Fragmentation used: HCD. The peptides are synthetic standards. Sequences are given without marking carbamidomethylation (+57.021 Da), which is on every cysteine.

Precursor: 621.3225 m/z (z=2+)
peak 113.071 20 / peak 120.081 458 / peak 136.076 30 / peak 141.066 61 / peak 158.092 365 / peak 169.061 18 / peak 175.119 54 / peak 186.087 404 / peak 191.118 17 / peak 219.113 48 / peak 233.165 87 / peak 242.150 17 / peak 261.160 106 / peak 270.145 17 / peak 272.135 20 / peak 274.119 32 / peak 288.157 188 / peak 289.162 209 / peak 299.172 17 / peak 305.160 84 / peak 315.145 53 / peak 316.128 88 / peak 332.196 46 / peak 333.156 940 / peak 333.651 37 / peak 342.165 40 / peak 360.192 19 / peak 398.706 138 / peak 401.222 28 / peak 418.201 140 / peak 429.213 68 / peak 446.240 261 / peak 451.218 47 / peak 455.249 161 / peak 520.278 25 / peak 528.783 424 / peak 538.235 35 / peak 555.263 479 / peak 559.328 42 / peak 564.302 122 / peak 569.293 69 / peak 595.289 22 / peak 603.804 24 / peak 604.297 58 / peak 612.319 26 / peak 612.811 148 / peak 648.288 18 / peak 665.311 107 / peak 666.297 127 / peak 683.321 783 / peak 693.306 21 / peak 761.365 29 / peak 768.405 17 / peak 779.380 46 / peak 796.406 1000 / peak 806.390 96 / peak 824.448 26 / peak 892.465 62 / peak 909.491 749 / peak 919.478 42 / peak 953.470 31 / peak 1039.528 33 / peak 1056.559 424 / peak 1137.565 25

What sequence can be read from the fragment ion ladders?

With m/z 621.3225 and charge 2+, the precursor has a neutral mass of 1240.630 Da.

Here is the y series, read from the C-terminus and starting from water plus a proton (19.018):
y1 175.119: +156.101 = R
y2 289.162: +114.043 = N
y3 418.201: +129.039 = E
y4 555.263: +137.062 = H
y5 683.321: +128.058 = Q
y6 796.406: +113.085 = L/I
y7 909.491: +113.085 = L/I
y8 1056.559: +147.068 = F
From the last y ion up to MH+: 185.08 = a mass that would fit A + N, or G + Q

b series read N-terminus first; origin at a proton (1.007):
b2 186.087: +185.080 = a mass that would fit A + N, or G + Q
b3 333.156: +147.069 = F
b4 446.240: +113.084 = L/I
b5 559.328: +113.088 = L/I
b7 824.448: +265.120 = a mass that would fit H + Q
Step from the last b ion to MH+ less water: 399.18 = a gap, not read here

What the steps support is <185.080>FLLQHENR; they leave the rest open. Read L as L or I.

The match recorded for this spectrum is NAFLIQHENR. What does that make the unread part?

185.080 Da is NA, whose residues add up to 185.080.
Calculated mass 1240.631 Da; observed 1240.630 Da.

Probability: 0.99
Assignments: 175.12 [y1 +R]; 289.16 [y2 +N]; 418.20 [y3 +E]; 555.26 [y4 +H]; 683.32 [y5 +Q]; 342.17 [y5(2+)]; 796.41 [y6 +I]; 398.71 [y6(2+)]; 909.49 [y7 +L]; 455.25 [y7(2+)]; 1056.56 [y8 +F]; 528.78 [y8(2+)]; 564.30 [y9(2+) +A]; 186.09 [b2 +NA]; 333.16 [b3 +F]; 446.24 [b4 +L]; 559.33 [b5 +I]; 824.45 [b7 +QH]; 272.14 [y2-17]; 538.24 [y4-17]; 665.31 [y5-18]; 666.30 [y5-17]; 333.65 [y5-17(2+)]; 779.38 [y6-17]; 892.47 [y7-17]; 1039.53 [y8-17]; 169.06 [b2-17]; 315.15 [b3-18]; 316.13 [b3-17]; 429.21 [b4-17]; 158.09 [a2]; 305.16 [a3]; 612.32 [p-18(2+)]; 612.81 [p-17(2+)]; 191.12 [internal-AF-28]; 219.11 [internal-AF]; 233.17 [internal-FL-28]; 242.15 [internal-IQ]; 261.16 [internal-FL]; 332.20 [internal-AFL]; 120.08 [immonium F]